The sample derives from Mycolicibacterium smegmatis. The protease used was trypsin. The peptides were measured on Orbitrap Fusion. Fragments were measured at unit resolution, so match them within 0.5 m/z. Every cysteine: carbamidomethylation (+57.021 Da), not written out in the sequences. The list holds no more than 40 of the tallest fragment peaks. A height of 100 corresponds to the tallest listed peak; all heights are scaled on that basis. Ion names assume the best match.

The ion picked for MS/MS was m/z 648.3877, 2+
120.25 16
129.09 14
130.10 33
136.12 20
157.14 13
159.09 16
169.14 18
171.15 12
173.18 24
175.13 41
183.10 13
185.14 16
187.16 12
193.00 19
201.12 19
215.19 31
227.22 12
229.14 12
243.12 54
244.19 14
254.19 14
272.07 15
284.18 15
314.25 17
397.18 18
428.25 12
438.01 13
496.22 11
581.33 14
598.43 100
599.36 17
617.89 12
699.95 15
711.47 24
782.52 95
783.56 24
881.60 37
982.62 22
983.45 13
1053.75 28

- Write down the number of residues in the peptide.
  Residues: 13.

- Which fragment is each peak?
  m/z 175.13: y1 +R
m/z 598.43: y6
m/z 711.47: y7 +L
m/z 782.52: y8 +A
m/z 881.60: y9 +V
m/z 982.62: y10 +T
m/z 1053.75: y11 +A
m/z 243.12: b2 +LE
m/z 314.25: b3 +A
m/z 157.14: y1-H2O
m/z 229.14: y2-NH3
m/z 581.33: y6-NH3
m/z 397.18: b4-H2O
m/z 496.22: b5-H2O
m/z 215.19: a2
m/z 599.36: y6 13C
m/z 783.56: y8 13C
m/z 983.45: y10 13C

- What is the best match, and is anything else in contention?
  LEATVALPALAAR
Confidence: 0.99

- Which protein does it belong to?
  Steroid C26-monooxygenase (MSMEG_6312, A0R5U2), residues 374 to 386.

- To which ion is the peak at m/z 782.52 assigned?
  The ion observed at m/z 782.52 is y8. It represents the last 8 residues (ALPALAAR), charge 1+.

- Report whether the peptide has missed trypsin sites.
  None were missed.

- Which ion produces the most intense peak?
  The ion at m/z 598.43 is y6, corresponding to the last 6 residues (PALAAR), charge 1+.